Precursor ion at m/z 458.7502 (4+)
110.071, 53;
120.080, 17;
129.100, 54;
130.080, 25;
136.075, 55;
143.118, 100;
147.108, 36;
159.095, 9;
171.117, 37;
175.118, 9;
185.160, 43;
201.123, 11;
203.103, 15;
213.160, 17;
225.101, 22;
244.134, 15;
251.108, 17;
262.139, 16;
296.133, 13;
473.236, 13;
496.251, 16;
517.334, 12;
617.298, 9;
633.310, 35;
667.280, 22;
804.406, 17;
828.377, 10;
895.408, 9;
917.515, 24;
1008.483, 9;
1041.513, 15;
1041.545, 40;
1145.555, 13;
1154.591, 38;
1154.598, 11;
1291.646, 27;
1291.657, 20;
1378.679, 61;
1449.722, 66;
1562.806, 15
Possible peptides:
1. AVVLASHLGRPNGSPNDK: near certain, 99%
Elemental formula: C78H130N26O25; Calculated mass: 1830.9700 Da; Mass error: +0.9 ppm; Backbone bonds with an ion: 10 of 17; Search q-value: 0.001; Order not fixed by the main ion series: A1-V3, G9-R10, P11-N12, G13-S14, P15-N16, D17-K18
Fragment matches:
  262.14 y2
  473.24 y4
  617.30 y6
  828.38 y8
  1041.51 y10
  1154.59 y11
  1291.65 y12
  1378.68 y13
  1449.72 y14
  1562.81 y15
  143.12 a2
  213.16 internal-VL
  296.13 internal-ASH
  110.07 immonium H

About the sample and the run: Proteolysis: trypsin.